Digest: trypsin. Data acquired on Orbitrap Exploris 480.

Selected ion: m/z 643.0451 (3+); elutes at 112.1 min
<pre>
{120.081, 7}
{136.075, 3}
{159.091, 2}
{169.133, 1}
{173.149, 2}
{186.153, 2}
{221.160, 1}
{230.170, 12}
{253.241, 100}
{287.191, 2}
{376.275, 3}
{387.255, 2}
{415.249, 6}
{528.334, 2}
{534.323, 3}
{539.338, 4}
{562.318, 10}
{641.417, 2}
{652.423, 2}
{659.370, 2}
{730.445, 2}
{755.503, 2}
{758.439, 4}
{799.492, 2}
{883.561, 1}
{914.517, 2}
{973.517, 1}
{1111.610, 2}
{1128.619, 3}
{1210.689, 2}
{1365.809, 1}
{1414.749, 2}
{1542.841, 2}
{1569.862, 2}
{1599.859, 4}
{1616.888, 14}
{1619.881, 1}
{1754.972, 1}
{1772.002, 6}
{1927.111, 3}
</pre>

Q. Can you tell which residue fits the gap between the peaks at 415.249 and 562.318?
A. The gap equals 147.069 and corresponds to phenylalanine (F), which has a residue mass of 147.068.

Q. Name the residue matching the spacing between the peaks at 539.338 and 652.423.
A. Delta = 113.085; match: leucine or isoleucine (L/I) (residue mass 113.084).

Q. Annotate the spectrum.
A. 376.275: y1 | 539.338: y2 | 652.423: y3 | 799.492: y4 | 914.517: y5 | 1365.809: y9 | 287.191: b1 | 415.249: b2 | 562.318: b3 | 659.370: b4 | 758.439: b5 | 1111.610: b8-NH3 | 387.255: a2 | 534.323: a3 | 730.445: a5 | 1927.111: precursor | 120.081: F immonium | 136.075: Y immonium | 230.170: whole tag

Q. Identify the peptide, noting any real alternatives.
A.
1. [+229.1629]-GQFPVVRDFLYK[+229.1629] (prob. 99%)

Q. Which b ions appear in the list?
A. b1, b2, b3, b4 and b5.

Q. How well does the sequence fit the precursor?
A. Calculated m/z: 643.0450; error: +0.1 ppm.